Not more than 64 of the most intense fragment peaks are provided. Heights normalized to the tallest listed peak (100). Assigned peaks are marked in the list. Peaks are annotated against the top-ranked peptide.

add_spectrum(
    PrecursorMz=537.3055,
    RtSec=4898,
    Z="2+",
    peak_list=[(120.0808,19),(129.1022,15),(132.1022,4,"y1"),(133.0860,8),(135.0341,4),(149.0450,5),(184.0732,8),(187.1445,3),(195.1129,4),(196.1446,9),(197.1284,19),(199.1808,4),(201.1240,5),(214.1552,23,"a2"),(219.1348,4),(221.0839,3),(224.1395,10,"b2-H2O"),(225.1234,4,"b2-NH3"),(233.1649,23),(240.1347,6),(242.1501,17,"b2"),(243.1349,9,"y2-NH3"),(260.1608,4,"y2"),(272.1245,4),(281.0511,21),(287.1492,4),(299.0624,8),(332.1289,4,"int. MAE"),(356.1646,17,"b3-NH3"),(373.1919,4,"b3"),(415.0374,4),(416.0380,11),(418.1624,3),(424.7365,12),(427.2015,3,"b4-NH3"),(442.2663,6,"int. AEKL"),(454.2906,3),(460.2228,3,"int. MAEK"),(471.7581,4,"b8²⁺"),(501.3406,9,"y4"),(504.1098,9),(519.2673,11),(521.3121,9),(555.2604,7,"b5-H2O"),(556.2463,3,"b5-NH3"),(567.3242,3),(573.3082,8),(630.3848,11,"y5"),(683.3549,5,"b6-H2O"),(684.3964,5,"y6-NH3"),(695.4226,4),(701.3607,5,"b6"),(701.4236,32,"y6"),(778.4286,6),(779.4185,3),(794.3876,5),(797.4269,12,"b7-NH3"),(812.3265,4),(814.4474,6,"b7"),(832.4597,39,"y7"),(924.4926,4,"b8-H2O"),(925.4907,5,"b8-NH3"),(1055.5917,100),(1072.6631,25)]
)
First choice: QLMAEKLQL [0.99]
Mods: none | Theoretical neutral mass: 1072.5951 Da | Precursor error: +1.3 ppm | Bond coverage: 7 of 8 | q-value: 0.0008 | Source protein: Myosin-9 (MYH9, P35579) | Species: Homo sapiens | Stretches of unproven order: Q1-L2

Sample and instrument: The biological source of the sample is Homo sapiens. Sample conditions: material: primary tumor tissue (colon); clinical group: colorectal adenocarcinoma; extract: HLA class I peptides (W6/32 immunoprecipitation). Keep in mind that nobody digested this sample with a protease before measuring it. Run on Orbitrap Ascend.